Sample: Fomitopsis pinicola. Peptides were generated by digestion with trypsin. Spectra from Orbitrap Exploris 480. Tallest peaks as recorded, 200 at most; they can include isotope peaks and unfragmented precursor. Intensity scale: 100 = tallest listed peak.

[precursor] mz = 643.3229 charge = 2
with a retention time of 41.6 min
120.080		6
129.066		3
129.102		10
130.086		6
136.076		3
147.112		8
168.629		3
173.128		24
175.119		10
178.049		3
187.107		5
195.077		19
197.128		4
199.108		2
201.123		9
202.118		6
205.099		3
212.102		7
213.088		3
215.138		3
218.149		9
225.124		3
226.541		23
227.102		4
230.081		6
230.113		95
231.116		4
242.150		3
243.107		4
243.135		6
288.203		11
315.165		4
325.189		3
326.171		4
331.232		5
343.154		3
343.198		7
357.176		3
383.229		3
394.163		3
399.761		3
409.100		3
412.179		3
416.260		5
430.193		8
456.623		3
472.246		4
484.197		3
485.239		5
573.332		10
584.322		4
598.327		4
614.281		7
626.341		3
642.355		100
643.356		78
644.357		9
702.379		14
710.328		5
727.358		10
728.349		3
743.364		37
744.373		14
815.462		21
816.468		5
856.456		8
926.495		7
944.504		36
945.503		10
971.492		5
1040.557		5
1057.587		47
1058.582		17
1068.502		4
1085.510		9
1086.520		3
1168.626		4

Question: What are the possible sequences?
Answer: SINDLPENDIR
How sure: 0.99

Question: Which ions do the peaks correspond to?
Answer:
a2 173.128
y1 175.119
b2 201.123
y2 288.203
b3 315.165
int(DLP) 326.171
b4-H2O 412.179
b4 430.193
y6 743.364
y6 13C 744.373
y7 856.456
y8 971.492
y9-NH3 1068.502
y9 1085.510
y9 13C 1086.520
Probably mixed in: TQIELENQIAK, charge 2, m/z 643.85; its peaks: y1 147.112, y2 218.149, b2 230.113, y3 331.232, b3 343.198, y5 573.332, y6 702.379, y7 815.462, y8 944.504, y9 1057.587